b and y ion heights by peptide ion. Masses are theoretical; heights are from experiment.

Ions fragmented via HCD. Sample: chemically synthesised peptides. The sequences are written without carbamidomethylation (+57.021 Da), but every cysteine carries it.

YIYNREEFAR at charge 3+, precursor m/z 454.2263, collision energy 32
175.119 8 y1
246.156 1 y2
277.155 2 b2
393.224 5 y3
404.209 2 y6^2
461.230 7 y7^2
522.267 3 y4
542.762 100 y8^2
599.304 28 y9^2
651.310 3 y5

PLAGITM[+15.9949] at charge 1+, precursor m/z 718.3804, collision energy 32
166.053 39 y1
211.144 31 b2
267.101 70 y2
282.181 28 b3
339.203 100 b4
452.287 52 b5
508.244 20 y5

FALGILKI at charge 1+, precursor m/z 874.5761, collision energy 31
219.113 16 b2
260.197 36 y2
332.197 17 b3
373.281 25 y3
389.218 100 b4
486.365 4 y4
502.302 74 b5
543.386 17 y5
615.386 20 b6
656.471 14 y6
727.508 3 y7
743.481 6 b7

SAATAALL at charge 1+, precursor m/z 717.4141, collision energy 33
159.076 23 b2
230.114 38 b3
245.186 19 y2
331.161 42 b4
402.198 68 b5
473.235 100 b6
586.320 19 b7

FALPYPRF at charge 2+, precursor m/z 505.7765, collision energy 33
219.113 43 b2
332.197 1 b3
340.182 15 y5^2
396.724 2 y6^2
419.240 17 y3
582.303 9 y4
679.356 100 y5
792.440 12 y6
863.477 5 y7

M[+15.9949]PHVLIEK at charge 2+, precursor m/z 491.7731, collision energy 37
147.113 100 y1
241.115 8 b4^2
245.095 17 b2
251.665 3 y4^2
276.155 47 y2
369.729 68 y6^2
382.154 24 b3
389.239 25 y3
418.255 19 y7^2
481.223 28 b4
502.324 46 y4
594.307 43 b5
601.392 35 y5
707.391 10 b6
738.451 29 y6
835.504 8 y7